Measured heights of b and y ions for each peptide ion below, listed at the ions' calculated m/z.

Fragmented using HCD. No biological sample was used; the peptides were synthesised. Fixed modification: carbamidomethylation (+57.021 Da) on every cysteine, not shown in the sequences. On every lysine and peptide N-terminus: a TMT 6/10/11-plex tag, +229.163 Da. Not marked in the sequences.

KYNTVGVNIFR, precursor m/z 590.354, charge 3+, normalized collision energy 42
175.119 = 100 = y1
294.218 = 19 = b1++
322.187 = 12 = y2
375.749 = 16 = b2++
432.771 = 41 = b3++
435.271 = 12 = y3
483.295 = 52 = b4++
532.829 = 29 = b5++
549.314 = 14 = y4
561.340 = 95 = b6++
587.428 = 6 = b1
610.874 = 29 = b7++
648.383 = 8 = y5
667.895 = 32 = b8++
705.404 = 33 = y6
804.473 = 19 = y7
864.534 = 5 = b3
905.520 = 8 = y8
1019.563 = 8 = y9
1182.627 = 9 = y10

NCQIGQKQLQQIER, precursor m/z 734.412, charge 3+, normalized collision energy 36
175.119 = 100 = y1
304.162 = 18 = y2
344.213 = 36 = b1
417.246 = 14 = y3
504.244 = 25 = b2
545.304 = 21 = y4
632.302 = 79 = b3
636.385 = 14 = y8++
644.366 = 39 = b7++
673.363 = 36 = y5
708.395 = 61 = b8++
728.925 = 36 = y10++
745.386 = 43 = b4
764.937 = 32 = b9++
785.467 = 14 = y11++
786.447 = 36 = y6
802.408 = 21 = b5
828.966 = 54 = b10++
849.497 = 14 = y12++
892.996 = 54 = b11++
914.505 = 36 = y7
929.512 = 21 = y13++
949.538 = 14 = b12++
1014.059 = 64 = b13++
1271.763 = 14 = y8
1456.843 = 14 = y10

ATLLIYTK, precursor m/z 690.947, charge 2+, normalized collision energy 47
301.207 = 73 = b1
376.276 = 35 = y1
402.255 = 100 = b2
477.323 = 26 = y2
515.339 = 83 = b3
628.423 = 50 = b4
640.387 = 19 = y3
741.507 = 10 = b5
753.471 = 7 = y4
866.555 = 3 = y5
904.570 = 1 = b6

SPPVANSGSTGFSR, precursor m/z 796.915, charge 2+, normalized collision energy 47
175.119 = 66 = y1
262.151 = 14 = y2
317.202 = 100 = b1
409.219 = 8 = y3
414.255 = 9 = b2
466.241 = 22 = y4
511.308 = 3 = b3
567.289 = 14 = y5
610.376 = 29 = b4
654.321 = 8 = y6
681.413 = 18 = b5
711.342 = 15 = y7
795.456 = 5 = b6
798.374 = 16 = y8
882.488 = 1 = b7
912.417 = 12 = y9
983.454 = 23 = y10
1082.522 = 9 = y11
1179.575 = 11 = y12
1276.628 = 7 = y13

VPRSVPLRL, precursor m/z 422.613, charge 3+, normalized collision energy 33
132.102 = 6 = y1
249.674 = 14 = y4++
288.203 = 2 = y2
291.700 = 40 = b3++
329.239 = 35 = b1
335.216 = 11 = b4++
384.750 = 60 = b5++
401.287 = 6 = y3
433.276 = 11 = b6++
469.301 = 17 = y8++
489.819 = 43 = b7++
498.340 = 100 = y4
597.408 = 8 = y5
684.440 = 20 = y6

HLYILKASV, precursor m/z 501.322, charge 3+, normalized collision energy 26
205.118 = 29 = y2
276.155 = 17 = y3
322.192 = 91 = b3++
367.229 = 23 = b1
378.734 = 66 = b4++
430.294 = 17 = y6++
435.276 = 26 = b5++
480.313 = 54 = b2
613.905 = 100 = b6++
633.413 = 69 = y4
643.377 = 89 = b3
649.423 = 69 = b7++
692.939 = 11 = b8++
746.497 = 69 = y5
756.461 = 49 = b4
859.581 = 26 = y6

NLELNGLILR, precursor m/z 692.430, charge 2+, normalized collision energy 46
175.119 = 98 = y1
288.203 = 13 = y2
344.213 = 78 = b1
401.287 = 6 = y3
457.297 = 40 = b2
514.371 = 3 = y4
571.393 = 12 = y5
586.340 = 100 = b3
685.436 = 8 = y6
699.424 = 36 = b4
798.520 = 17 = y7
813.467 = 33 = b5
870.488 = 64 = b6
927.562 = 7 = y8
983.572 = 9 = b7
1040.646 = 7 = y9
1096.656 = 2 = b8

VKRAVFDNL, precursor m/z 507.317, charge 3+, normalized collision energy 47
132.102 = 55 = y1
246.145 = 5 = y2
329.239 = 100 = b1
343.752 = 100 = b2++
421.802 = 27 = b3++
457.321 = 27 = b4++
506.855 = 27 = b5++
580.389 = 18 = b6++
637.903 = 73 = b7++
694.924 = 5 = b8++

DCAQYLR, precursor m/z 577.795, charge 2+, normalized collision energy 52
175.119 = 100 = y1
288.203 = 11 = y2
345.197 = 54 = b1
451.266 = 8 = y3
505.228 = 98 = b2
576.265 = 57 = b3
579.325 = 3 = y4
650.362 = 4 = y5
704.323 = 42 = b4
810.393 = 15 = y6

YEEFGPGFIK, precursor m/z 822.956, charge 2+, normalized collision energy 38
376.276 = 100 = y1
393.234 = 44 = b1
395.755 = 2 = y5++
489.360 = 32 = y2
522.276 = 49 = b2
636.428 = 10 = y3
651.319 = 58 = b3
693.450 = 7 = y4
790.502 = 34 = y5
798.387 = 28 = b4
847.524 = 34 = y6
855.409 = 28 = b5
952.461 = 2 = b6
994.592 = 16 = y7
1009.483 = 12 = b7
1123.635 = 8 = y8
1156.551 = 15 = b8
1252.677 = 7 = y9
1269.635 = 7 = b9

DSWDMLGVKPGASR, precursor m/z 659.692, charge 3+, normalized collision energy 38
175.119 = 23 = y1
262.151 = 4 = y2
345.197 = 100 = b1
390.210 = 5 = y4
422.764 = 6 = y6++
432.229 = 8 = b2
472.298 = 4 = y7++
487.262 = 51 = y5
500.809 = 14 = y8++
557.351 = 10 = y9++
618.308 = 6 = b3
622.871 = 66 = y10++
680.384 = 9 = y11++
733.335 = 60 = b4
745.908 = 27 = b9++
773.424 = 7 = y12++
816.940 = 70 = y13++
844.520 = 9 = y6
858.463 = 4 = b12++
864.376 = 17 = b5
901.979 = 11 = b13++
943.589 = 4 = y7
977.460 = 6 = b6
1000.610 = 15 = y8
1034.481 = 10 = b7
1113.694 = 7 = y9
1133.550 = 5 = b8
1359.762 = 5 = y11

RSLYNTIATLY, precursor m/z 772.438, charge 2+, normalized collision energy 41
182.081 = 12 = y1
295.165 = 9 = y2
386.271 = 7 = b1
432.250 = 42 = b5++
482.774 = 100 = b6++
539.316 = 47 = b7++
574.835 = 40 = b8++
586.387 = 4 = b3
625.359 = 4 = b9++
749.451 = 10 = b4
863.494 = 26 = b5
964.541 = 43 = b6
1077.625 = 12 = b7
1148.662 = 10 = b8
1249.710 = 4 = b9

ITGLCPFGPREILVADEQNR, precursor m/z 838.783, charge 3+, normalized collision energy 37
175.119 = 36 = y1
289.162 = 8 = y2
343.254 = 41 = b1
417.220 = 26 = y3
444.302 = 13 = b2
501.323 = 15 = b3
546.263 = 100 = y4
614.407 = 31 = b4
661.290 = 8 = y5
664.871 = 5 = b10++
720.384 = 5 = y12++
729.392 = 13 = b11++
732.327 = 15 = y6
748.894 = 5 = y13++
774.438 = 38 = b5
785.934 = 13 = b12++
831.396 = 15 = y7
842.476 = 23 = b13++
870.955 = 10 = y15++
892.010 = 13 = b14++
927.529 = 8 = b15++
944.480 = 15 = y8
985.043 = 33 = b16++
1018.559 = 10 = b7
1036.023 = 8 = y18++
1049.564 = 10 = b17++
1057.564 = 8 = y9
1075.581 = 8 = b8
1086.547 = 21 = y19++
1113.593 = 3 = b18++
1170.615 = 8 = b19++
1186.606 = 5 = y10